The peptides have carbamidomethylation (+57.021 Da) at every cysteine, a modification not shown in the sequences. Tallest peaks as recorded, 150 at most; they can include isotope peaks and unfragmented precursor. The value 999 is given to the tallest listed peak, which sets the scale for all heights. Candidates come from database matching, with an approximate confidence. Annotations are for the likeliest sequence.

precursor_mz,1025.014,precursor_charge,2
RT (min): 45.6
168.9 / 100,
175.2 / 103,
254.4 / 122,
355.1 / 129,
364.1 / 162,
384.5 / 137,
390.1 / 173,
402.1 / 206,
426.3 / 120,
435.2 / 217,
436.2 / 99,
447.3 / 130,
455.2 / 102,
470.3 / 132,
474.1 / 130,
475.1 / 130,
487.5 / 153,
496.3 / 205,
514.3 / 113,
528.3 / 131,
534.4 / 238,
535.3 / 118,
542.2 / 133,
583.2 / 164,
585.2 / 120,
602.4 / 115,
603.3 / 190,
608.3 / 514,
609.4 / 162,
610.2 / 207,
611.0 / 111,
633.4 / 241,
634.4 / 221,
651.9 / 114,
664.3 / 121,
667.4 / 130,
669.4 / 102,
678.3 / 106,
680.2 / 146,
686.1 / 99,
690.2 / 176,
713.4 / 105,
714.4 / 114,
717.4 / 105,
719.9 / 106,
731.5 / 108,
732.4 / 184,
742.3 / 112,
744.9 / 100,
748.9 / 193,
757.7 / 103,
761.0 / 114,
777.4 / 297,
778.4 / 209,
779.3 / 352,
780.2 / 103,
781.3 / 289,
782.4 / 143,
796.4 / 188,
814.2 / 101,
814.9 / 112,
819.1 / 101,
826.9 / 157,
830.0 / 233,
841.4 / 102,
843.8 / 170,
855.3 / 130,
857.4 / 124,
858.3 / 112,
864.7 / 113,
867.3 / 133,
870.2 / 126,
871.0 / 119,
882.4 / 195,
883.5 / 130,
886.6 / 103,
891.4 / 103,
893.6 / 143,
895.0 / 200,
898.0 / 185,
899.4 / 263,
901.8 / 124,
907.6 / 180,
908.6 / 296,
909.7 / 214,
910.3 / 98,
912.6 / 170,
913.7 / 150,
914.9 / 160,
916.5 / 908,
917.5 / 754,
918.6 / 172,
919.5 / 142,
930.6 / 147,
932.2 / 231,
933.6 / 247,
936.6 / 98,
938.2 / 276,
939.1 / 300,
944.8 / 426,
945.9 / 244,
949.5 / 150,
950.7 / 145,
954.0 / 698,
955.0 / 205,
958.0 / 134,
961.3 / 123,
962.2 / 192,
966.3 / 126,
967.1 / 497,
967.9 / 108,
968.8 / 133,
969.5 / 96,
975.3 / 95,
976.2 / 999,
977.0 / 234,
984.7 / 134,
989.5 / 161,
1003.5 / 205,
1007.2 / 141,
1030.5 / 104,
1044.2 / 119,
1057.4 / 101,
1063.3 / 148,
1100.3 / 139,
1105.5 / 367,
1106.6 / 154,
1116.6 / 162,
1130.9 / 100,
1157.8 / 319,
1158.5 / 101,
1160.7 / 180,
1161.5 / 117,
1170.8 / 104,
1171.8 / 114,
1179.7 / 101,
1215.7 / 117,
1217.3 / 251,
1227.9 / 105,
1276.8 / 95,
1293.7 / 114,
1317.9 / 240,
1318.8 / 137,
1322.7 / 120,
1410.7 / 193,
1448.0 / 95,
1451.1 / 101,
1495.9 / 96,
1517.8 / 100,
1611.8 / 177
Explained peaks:
- y(4), 435.2
- b(5)-18, 514.3
- y(5), 534.4
- b(6), 603.3
- y(6), 633.4
- b(7)-18, 714.4
- b(7) or y(7), 732.4
- y(9), 916.5
- b(9), 933.6
- b(10)-17, 1003.5
- b(11)-17 or y(11), 1116.6
- y(13), 1317.9
- y(13) isotope, 1318.8
- y(15), 1517.8
Rank 1: ASIEMAESNSIPSVVVNSSK
Probability correct: 90%
Backbone bonds with an ion: 8 of 19 | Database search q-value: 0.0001 | Neutral mass: 2048.013 Da | Order taken from the database: A1-M5, S8-N9, S10-I11, P12-V14, N17-K20

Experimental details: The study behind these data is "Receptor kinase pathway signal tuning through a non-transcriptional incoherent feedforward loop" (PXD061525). Organism of origin: Arabidopsis thaliana. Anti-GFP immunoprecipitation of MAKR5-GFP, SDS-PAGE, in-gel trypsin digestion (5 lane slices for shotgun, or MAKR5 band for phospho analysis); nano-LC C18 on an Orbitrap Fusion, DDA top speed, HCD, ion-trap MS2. Conditions of this sample: treatment: CLE45 peptide; material: roots; dose: 20 nM; time: 3 h treatment; extract: anti-GFP immunoprecipitate, gel lane 15-250 kDa. Digest: trypsin. Source instrument: Orbitrap Fusion. Fragment m/z values are accurate only to about 0.5.